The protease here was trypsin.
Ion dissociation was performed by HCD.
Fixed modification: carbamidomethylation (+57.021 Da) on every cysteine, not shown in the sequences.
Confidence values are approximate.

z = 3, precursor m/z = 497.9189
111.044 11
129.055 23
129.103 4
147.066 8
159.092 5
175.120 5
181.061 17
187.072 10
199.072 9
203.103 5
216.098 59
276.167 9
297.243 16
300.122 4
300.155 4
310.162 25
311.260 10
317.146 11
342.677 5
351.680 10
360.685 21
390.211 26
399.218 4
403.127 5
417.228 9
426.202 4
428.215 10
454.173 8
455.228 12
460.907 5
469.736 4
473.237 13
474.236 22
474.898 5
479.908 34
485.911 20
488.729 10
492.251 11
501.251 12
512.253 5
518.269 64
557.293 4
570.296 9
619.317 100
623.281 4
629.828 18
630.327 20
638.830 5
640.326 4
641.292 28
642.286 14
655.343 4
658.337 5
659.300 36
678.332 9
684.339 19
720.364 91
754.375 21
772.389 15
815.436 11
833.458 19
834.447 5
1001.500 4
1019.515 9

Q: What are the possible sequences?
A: {"SQTGVGELTTQNTR": "confident, 99%"}

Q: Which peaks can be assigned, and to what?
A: 175.120 y1 | 276.167 y2 | 390.211 y3 | 518.269 y4 | 619.317 y5 | 310.162 y5++ | 720.364 y6 | 360.685 y6++ | 417.228 y7++ | 1019.515 y9 | 638.830 y12++ | 216.098 b2 | 317.146 b3 | 473.237 b5 | 659.300 b7 | 772.389 b8 | 351.680 y6-H2O++ | 815.436 y7-H2O | 1001.500 y9-H2O | 629.828 y12-H2O++ | 199.072 b2-NH3 | 300.122 b3-NH3 | 455.228 b5-H2O | 641.292 b7-H2O | 754.375 b8-H2O | 187.072 internal-GE | 203.103 internal-TT | 300.155 internal-GEL | 630.327 y12-H2O++ isotope

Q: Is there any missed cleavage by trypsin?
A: No site was missed.